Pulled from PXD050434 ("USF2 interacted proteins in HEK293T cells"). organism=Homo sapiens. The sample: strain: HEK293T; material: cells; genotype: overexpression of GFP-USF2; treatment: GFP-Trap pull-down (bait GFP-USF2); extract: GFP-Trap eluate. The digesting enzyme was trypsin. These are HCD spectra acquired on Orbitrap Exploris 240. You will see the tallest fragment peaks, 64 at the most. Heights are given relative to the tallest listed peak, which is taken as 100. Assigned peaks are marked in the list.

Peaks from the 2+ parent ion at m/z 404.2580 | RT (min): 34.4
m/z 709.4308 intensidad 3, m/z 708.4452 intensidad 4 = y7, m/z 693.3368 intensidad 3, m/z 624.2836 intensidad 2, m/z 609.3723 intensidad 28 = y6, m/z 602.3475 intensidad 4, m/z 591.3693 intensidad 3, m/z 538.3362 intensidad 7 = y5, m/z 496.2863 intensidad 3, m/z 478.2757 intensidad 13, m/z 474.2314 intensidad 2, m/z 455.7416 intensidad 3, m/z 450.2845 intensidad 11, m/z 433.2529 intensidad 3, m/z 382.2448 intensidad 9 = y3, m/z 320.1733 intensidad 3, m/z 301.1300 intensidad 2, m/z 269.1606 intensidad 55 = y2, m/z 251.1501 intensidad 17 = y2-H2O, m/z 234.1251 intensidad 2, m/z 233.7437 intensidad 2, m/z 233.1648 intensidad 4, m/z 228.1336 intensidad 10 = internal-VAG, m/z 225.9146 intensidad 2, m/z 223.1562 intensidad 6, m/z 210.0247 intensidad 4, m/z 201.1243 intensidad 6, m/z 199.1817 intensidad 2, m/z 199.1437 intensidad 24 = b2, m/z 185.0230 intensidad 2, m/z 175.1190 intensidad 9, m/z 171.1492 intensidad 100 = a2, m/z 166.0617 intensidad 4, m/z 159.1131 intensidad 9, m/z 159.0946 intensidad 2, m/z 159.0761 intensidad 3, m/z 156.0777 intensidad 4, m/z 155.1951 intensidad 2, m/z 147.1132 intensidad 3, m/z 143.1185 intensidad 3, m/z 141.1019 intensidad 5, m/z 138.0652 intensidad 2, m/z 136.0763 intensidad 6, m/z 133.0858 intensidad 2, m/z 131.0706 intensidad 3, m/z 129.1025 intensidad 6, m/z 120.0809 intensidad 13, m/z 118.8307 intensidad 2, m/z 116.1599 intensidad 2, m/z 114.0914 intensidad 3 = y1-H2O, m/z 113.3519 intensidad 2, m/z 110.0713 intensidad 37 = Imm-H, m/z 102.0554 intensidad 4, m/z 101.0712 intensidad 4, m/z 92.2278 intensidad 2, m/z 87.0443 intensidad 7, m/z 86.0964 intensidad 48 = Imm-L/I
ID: VVAGVLHL
Confidence: 98%
Mods: none; Cleavages seen: 5 of 7; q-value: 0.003; Protein: Unconventional myosin-VI (MYO6, Q9UM54); Position in protein: 340-347; Specificity: one end was not made by the enzyme; Order not shown by the fragments: G4-V5, H7-L8